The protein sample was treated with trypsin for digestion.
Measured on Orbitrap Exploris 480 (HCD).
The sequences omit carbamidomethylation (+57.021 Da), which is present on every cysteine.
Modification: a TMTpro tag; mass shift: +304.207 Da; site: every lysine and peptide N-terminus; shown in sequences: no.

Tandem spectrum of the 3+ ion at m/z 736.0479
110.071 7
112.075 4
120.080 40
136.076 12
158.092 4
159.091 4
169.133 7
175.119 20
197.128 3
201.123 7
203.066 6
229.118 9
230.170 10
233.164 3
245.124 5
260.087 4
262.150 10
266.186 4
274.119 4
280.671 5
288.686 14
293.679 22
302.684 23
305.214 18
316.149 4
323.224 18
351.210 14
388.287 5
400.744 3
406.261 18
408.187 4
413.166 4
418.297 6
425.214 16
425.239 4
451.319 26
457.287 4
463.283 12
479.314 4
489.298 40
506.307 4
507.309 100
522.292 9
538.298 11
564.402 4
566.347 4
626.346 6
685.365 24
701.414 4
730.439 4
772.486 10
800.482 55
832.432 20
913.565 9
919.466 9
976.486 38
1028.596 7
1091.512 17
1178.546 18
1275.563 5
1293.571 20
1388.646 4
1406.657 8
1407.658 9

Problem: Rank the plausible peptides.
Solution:
1. TTPPVLDSDGSFFLYSR - firm

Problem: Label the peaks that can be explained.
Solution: 120.080 = imm(F), 136.076 = imm(Y), 158.092 = y1-NH3, 169.133 = internal PV-CO, 175.119 = y1, 197.128 = internal PV, 201.123 = internal LD-CO, 203.066 = internal DS, 229.118 = internal LD, 245.124 = y2-NH3, 260.087 = internal SDG, 262.150 = y2, 305.214 = whole tag, 316.149 = internal LDS, 406.261 = b1, 408.187 = y3-NH3, 425.214 = y3, 425.239 = internal PVLD, 479.314 = a2, 489.298 = b2-H2O, 507.309 = b2, 522.292 = internal PPVLD, 538.298 = y4, 685.365 = y5, 701.414 = b4, 772.486 = a5, 800.482 = b5, 832.432 = y6, 913.565 = b6, 919.466 = y7, 976.486 = y8, 1028.596 = b7, 1091.512 = y9, 1178.546 = y10, 1275.563 = y11-H2O, 1293.571 = y11, 1388.646 = y12-H2O, 1406.657 = y12, 1407.658 = y12 M+1

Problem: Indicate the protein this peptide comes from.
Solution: Immunoglobulin heavy constant gamma 4 (IGHG4, P01861), residues 273 to 289.

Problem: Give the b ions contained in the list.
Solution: b1, b2, b4, b5, b6 and b7.

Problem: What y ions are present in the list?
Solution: y1, y2, y3, y4, y5, y6, y7, y8, y9, y10, y11 and y12.

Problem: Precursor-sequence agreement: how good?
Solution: The theoretical m/z is 736.0499, which gives an error of -2.7 ppm.